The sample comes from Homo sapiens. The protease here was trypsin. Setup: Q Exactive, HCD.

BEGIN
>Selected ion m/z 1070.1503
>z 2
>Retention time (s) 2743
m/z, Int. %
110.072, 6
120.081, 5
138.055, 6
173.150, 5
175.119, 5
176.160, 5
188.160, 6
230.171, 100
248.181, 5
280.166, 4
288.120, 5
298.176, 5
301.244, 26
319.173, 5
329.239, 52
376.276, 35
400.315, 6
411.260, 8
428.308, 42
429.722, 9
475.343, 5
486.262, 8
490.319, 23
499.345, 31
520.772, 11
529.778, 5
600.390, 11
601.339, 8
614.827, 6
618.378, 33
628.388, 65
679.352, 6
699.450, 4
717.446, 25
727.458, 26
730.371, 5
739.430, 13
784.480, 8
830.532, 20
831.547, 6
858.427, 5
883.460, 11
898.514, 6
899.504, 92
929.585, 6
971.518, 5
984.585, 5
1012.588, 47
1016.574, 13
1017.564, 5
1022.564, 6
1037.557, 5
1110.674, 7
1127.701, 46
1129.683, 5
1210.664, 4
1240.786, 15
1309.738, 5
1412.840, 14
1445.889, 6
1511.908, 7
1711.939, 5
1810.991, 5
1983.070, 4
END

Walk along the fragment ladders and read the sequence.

With a charge of 2+, the precursor at m/z 1070.1503 amounts to 2138.286 Da as a neutral molecule.

In the y series, reading runs from the C-terminus and begins at water plus a proton (19.018):
y1 376.276: +357.258 = K(+229.16)
y2 490.319: +114.043 = N
y3 618.378: +128.059 = Q
y4 717.446: +99.068 = V
y5 830.532: +113.086 = L/I
y? 1127.701: +297.169 = unidentified residues
y? 1240.786: +113.085 = L/I
y? 1412.840: +172.054 = a mass that would fit D + G
y? 1511.908: +99.068 = V
From the last y ion to the whole peptide (MH+): 627.39 = unidentified residues

With a proton (1.007) as the starting point, the b ladder from the N-terminus reads:
b1 329.239: +328.232 = V with the terminal +229.16
b2 428.308: +99.069 = V
b3 499.345: +71.037 = A
b4 628.388: +129.043 = E
b5 727.458: +99.070 = V
b6 784.480: +57.022 = G
b7 899.504: +115.024 = D
b8 1012.588: +113.084 = L/I

These singly charged ions give only part of the sequence: [TMT6plex]-VVAEVGDL[297.169 Da]LVQNK[TMT6plex]. Mass does not tell L from I, so L stands for either.

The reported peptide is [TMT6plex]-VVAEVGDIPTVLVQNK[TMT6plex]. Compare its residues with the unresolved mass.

PTV weighs 297.169, for the gap of 297.169.
Total: 2138.272 Da calculated, 2138.286 Da from the precursor.

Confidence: very high, 99%
Identified fragments: intact tag = 230.171; b7+ = 899.504; b4+ = 628.388; b1+ = 329.239; b8+ = 1012.588; y8+ = 1127.701; b2+ = 428.308; y1+ = 376.276; y3+ = 618.378; b3+ = 499.345; b5+ = 727.458; a1+ = 301.244; y4+ = 717.446; y2+ = 490.319; y5+ = 830.532; y9+ = 1240.786; y11+ = 1412.840; a4+ = 600.390; internal IPTV = 411.260; b6+ = 784.480; y12+ = 1511.908; y8-NH3+ = 1110.674; a2+ = 400.315; internal PTV = 298.176; internal PTV-H2O = 280.166